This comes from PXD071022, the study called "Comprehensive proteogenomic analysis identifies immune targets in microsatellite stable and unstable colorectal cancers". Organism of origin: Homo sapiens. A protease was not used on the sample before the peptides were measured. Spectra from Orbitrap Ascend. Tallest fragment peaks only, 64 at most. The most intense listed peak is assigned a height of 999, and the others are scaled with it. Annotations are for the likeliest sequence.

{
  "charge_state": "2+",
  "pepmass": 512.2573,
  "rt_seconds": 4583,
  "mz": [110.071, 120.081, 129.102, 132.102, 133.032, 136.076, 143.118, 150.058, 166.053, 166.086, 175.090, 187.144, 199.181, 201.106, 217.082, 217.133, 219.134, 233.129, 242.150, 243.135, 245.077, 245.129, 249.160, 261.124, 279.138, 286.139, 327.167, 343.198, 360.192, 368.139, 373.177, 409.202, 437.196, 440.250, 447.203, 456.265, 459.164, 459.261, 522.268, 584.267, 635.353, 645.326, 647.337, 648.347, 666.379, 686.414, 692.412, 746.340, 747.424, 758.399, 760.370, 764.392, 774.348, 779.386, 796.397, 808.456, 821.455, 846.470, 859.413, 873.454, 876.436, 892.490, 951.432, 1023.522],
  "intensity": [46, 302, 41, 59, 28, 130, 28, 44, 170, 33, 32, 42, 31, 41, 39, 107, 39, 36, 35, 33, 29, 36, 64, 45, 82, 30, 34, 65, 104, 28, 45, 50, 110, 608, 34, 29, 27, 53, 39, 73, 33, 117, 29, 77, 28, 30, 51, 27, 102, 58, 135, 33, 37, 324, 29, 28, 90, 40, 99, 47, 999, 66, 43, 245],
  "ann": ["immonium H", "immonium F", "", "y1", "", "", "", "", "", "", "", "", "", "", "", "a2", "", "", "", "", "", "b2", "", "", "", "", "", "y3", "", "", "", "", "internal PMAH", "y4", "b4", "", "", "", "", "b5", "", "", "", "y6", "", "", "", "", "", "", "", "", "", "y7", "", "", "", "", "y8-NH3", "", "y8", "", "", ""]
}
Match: FPMAHPPNL
P(correct): 99%
Modifications: none
Elemental formula: C48H70N12O11S
Monoisotopic mass: 1022.5008 Da
Intensity explained: 52%
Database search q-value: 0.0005
From protein: Splicing factor 3B subunit 2 (SF3B2, Q13435)
Position in protein: 119-127
Taxon: Homo sapiens
Measured neutral mass: 1022.500 Da
Stretches of unproven order: P7-N8